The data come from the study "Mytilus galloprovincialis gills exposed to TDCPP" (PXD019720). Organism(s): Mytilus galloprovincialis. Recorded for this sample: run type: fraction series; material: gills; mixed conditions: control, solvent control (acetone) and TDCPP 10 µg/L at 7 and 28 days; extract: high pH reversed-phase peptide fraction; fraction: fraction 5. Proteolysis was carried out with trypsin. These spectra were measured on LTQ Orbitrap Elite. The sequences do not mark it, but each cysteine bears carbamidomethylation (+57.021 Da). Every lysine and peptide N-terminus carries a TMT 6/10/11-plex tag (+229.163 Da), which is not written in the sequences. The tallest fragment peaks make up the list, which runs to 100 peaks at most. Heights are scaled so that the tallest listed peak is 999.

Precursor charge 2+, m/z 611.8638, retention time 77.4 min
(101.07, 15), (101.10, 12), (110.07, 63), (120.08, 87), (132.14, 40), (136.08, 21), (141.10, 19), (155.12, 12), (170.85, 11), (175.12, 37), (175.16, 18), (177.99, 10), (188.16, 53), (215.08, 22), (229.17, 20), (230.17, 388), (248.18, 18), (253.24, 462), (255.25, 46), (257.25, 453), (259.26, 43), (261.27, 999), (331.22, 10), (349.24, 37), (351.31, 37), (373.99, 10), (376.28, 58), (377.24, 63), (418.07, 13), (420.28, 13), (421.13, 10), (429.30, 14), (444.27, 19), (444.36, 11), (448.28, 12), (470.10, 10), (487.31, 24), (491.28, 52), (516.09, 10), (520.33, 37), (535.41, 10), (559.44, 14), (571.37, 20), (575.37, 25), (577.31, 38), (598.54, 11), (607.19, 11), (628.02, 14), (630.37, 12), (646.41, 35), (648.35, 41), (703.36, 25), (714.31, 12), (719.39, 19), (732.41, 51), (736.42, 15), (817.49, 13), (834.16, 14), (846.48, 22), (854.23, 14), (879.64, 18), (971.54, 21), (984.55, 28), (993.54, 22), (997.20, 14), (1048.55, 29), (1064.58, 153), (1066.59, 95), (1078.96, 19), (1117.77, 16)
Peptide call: FAEAAQK (prob. 90%)
Elemental formula: C50[13C]8H93N11[15N]2O15; Intensity explained: 21%; Cleavages seen: 6 of 6; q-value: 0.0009; Stretches of unproven order: none
Annotated peaks: tag ion at 230.17, immonium F at 120.08, b1+ at 377.24, y1+ at 376.28, b4+ at 648.35, b3+ at 577.31, a1+ at 349.24, y4+ at 646.41, y3+ at 575.37, y2-NH3+ at 487.31, y6+ at 846.48, b5+ at 719.39, immonium Q at 101.07, a2+ at 420.28, b2+ at 448.28